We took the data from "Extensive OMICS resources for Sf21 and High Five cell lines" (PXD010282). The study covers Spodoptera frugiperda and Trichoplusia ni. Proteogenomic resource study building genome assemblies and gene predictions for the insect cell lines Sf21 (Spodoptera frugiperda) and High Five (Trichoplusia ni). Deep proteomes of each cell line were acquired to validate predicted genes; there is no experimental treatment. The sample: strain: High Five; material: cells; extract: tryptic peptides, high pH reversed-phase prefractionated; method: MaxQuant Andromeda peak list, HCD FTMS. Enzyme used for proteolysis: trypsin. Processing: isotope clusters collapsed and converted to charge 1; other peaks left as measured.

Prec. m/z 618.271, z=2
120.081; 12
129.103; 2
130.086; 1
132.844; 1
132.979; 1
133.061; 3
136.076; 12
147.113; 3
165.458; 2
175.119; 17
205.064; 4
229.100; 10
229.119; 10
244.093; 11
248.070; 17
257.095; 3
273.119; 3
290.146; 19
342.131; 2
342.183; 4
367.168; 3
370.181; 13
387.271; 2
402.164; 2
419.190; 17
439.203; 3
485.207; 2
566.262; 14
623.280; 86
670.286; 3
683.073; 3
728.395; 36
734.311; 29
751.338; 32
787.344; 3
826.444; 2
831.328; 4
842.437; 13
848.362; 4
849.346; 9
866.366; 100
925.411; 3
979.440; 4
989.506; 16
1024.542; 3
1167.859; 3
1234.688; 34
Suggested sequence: C(pyrocam)LIDQGFEDR, probability 0.75 / something else, probability 0.25
Annotated peaks: 175.119 y1 | 290.146 y2 | 419.190 y3 | 566.262 y4 | 623.280 y5 | 751.338 y6 | 866.366 y7 | 979.440 y8 | 257.095 b2 | 370.181 b3 | 485.207 b4 | 670.286 b6 | 273.119 y2-NH3 | 402.164 y3-NH3 | 734.311 y6-NH3 | 367.168 y6-H2O^2 | 848.362 y7-H2O | 849.346 y7-NH3 | 229.100 a2 | 342.183 a3 | 229.119 internal ID | 244.093 internal DQ | 120.081 imm(F)